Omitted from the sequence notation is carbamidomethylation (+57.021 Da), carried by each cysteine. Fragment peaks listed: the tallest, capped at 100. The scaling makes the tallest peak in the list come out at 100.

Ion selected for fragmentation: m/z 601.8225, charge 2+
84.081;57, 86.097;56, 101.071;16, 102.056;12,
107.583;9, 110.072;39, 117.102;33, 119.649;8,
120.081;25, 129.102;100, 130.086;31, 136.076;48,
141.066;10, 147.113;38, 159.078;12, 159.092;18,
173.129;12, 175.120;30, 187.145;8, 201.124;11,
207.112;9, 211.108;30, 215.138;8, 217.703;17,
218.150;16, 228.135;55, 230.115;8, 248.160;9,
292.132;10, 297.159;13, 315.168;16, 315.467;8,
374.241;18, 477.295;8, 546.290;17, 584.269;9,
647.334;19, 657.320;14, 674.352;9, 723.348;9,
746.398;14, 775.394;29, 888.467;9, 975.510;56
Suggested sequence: VQSLTQGDGVAK [99%]
Elemental formula: C50H87N15O19
From protein: Complement C3 (C3, P01024)
Protein positions: 397-408
Cleavage: one end was not made by the enzyme
Order taken from the database: V1-Q2, G7-D8, G9-V10
Fragment assignments: 147.113 y1, 218.150 y2, 374.241 y4, 546.290 y6, 674.352 y7, 775.394 y8, 975.510 y10, 228.135 b2, 315.168 b3, 129.102 y1-H2O, 130.086 y1-NH3, 201.124 y2-NH3, 657.320 y7-NH3, 211.108 b2-NH3, 297.159 b3-H2O, 187.145 internal-LT-CO, 215.138 internal-LT, 230.115 internal-TQ, 84.081 imm. K-NH3, 86.097 imm. L/I, 101.071 imm. Q

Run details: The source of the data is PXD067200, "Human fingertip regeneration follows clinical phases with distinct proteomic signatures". In terms of species, the sample is from Homo sapiens. Sample details: material: wound fluid; clinical group: fingertip amputation wound; treatment: silicone finger cap. Digestion of the proteins employed trypsin. Measurements were performed with Q Exactive HF as the instrument.